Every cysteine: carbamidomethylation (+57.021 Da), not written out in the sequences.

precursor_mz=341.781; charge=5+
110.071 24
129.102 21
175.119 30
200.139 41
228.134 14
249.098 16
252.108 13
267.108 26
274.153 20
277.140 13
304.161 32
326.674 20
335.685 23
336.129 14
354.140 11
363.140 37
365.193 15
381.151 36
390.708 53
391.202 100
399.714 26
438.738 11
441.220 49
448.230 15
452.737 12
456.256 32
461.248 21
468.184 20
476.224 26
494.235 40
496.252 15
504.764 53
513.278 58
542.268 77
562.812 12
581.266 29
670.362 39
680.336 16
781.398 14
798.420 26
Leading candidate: SEHNLVNIQKTHER
Conf.: very high, 99%
Could also be: none in contention
Modified residues: none
Molecular formula: C71H117N25O24
Calculated monoisotopic mass: 1703.8703 Da
Share of listed intensity explained: 86%
Bonds covered: 11 of 13
Protein: SAGA-associated factor 29 (SGF29, Q96ES7)
Residues: 31-44
Residues whose order the peaks leave open: S1-H3
Peak assignments: 110.071: immonium H, 175.119: y1, 200.139: int. NL-CO, 228.134: int. NL, 249.098: int. EH-H2O, 252.108: int. HN, 267.108: int. EH, 304.161: y2, 335.685: y5++, 336.129: b3-H2O, 354.140: b3, 363.140: int. EHN-H2O, 365.193: int. HNL, 381.151: int. EHN, 390.708: y6-H2O++, 391.202: y6-NH3++, 399.714: y6++, 441.220: y3, 456.256: y7++, 468.184: b4, 494.235: int. EHNL, 496.252: int. KTHE, 504.764: y8-NH3++, 513.278: y8++, 542.268: y4, 562.812: y9++, 581.266: b5, 670.362: y5, 680.336: b6, 781.398: y6-NH3, 798.420: y6

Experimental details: Sample organism: Homo sapiens. The protein sample was treated with trypsin for digestion. Fragmentation technique: HCD.